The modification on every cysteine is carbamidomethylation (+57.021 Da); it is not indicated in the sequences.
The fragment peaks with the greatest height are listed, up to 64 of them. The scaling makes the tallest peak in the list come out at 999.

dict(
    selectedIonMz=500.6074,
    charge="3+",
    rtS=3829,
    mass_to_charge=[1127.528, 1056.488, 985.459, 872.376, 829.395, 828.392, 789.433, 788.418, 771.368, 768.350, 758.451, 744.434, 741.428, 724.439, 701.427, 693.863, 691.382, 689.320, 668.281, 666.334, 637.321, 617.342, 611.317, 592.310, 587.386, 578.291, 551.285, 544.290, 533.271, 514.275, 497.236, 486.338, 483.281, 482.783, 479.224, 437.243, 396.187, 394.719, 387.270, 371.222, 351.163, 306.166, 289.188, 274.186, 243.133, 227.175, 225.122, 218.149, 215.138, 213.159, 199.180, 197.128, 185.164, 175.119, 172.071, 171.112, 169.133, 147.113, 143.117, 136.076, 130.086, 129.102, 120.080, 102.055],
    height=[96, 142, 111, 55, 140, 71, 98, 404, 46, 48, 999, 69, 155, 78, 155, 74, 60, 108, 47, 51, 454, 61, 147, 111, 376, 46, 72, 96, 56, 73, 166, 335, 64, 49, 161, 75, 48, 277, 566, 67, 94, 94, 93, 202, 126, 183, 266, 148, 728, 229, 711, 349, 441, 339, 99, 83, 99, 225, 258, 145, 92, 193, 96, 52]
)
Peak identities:
147.113  y(1) +K
218.149  y(2) +A
289.188  y(3) +A
744.434  y(7)
437.243  y(8)++ +E
544.290  y(10)++ +VD
637.321  y(12)++ +AD
693.863  y(13)++ +I
227.175  b(2) +LI
129.102  y(1)-H2O
130.086  y(1)-NH3
199.180  a(2)
102.055  immonium E
Call: LIADVDERDAIAAK
Confidence: confident, 99%
Elemental formula: C64H110N18O23 | Mass error: +0.8 ppm | Bonds covered: 8 of 13 | Source protein: Glycosyltransferase family 1 protein (RL1627, Q1MIT8) | Residues: 619-632 | Taxon: Rhizobium johnstonii | Stretches of unproven order: A3-D4, V5-D6, R8-I11

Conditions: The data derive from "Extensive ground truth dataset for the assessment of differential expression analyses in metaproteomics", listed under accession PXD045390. Protease: trypsin. The spectra come from Orbitrap Exploris 480, and fragmentation was by HCD.